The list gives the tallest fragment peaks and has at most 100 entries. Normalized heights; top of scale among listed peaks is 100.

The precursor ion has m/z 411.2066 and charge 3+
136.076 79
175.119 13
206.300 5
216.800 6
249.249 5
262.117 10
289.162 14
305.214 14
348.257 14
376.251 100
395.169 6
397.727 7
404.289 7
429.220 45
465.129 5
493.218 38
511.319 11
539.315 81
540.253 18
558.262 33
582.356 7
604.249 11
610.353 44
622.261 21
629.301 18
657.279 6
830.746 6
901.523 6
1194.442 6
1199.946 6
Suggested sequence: (+304.21)-AYAEGM(+15.99)NR
Confidence: 99%
Modifications: a TMTpro tag on the N-terminus and oxidation on M6
Theoretical neutral mass: 1230.5988 Da
Precursor mass error: -0.6 ppm
Matched intensity: 85%
Bond coverage: 6 of 7
Precursor neutral mass: 1230.598 Da
Order not shown by the fragments: G5-M6
Fragment annotation: b1 (376.251), b2 (539.315), immonium Y (136.076), y4-CH4SO (429.220), b3 (610.353), y4 (493.218), y5-CH4SO (558.262), y5 (622.261), y6-CH4SO (629.301), cleaved tag (305.214), a1 (348.257), y2 (289.162), y1 (175.119), a2 (511.319), y5-H2O (604.249), a3 (582.356)

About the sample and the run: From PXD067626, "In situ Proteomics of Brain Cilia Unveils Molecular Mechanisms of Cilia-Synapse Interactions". In terms of species, the sample is from Mus musculus. The sample: extract: streptavidin-enriched biotinylated proteins; fraction: fraction 12. Proteolysis: trypsin. Spectra were acquired by HCD fragmentation.